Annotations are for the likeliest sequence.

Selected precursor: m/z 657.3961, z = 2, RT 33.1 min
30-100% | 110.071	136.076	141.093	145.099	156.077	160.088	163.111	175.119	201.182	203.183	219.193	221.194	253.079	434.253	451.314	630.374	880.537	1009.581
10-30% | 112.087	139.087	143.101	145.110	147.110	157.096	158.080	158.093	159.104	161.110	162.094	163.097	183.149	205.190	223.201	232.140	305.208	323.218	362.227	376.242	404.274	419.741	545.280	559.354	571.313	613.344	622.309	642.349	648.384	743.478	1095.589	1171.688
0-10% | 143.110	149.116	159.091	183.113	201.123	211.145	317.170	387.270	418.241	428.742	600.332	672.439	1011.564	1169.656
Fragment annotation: {"y(1) +R": 175.119, "y(2) +G": 232.140, "y(5) +TIL": 559.354, "y(6) +I": 672.439, "y(7) +A": 743.478, "y(8) +H": 880.537, "b(1) +[iTRAQ8plex]-E": 434.253, "b(2) +H": 571.313, "b(3) +A": 642.349, "b(5)²⁺ +IT": 428.742, "y(1)-NH3": 158.093, "b(5)-H2O²⁺": 419.741, "precursor-H2O²⁺": 648.384, "immonium H": 110.071, "immonium R-NH3": 112.087}
Leading candidate: [iTRAQ8plex]-EHAITILGR [99%]
Modifications: an iTRAQ 8-plex tag on the N-terminus
Chemical formula: C51[13C]7H100N17[15N]O16
Monoisotopic mass: 1312.7770 Da
Precursor error: +0.5 ppm
Share of listed intensity explained: 29%
From protein: Serine/threonine-protein kinase TOR (C7M84_016559, A0A423SMQ8)
Residues: 675-683

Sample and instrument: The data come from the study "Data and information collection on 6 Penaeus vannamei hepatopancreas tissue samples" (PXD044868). Organism: Penaeus vannamei. Conditions of this sample: material: hepatopancreas; treatment: white spot syndrome virus infection; time: 12 h post infection. The proteins had been digested by trypsin. Mass spectrometer used: Q Exactive HF.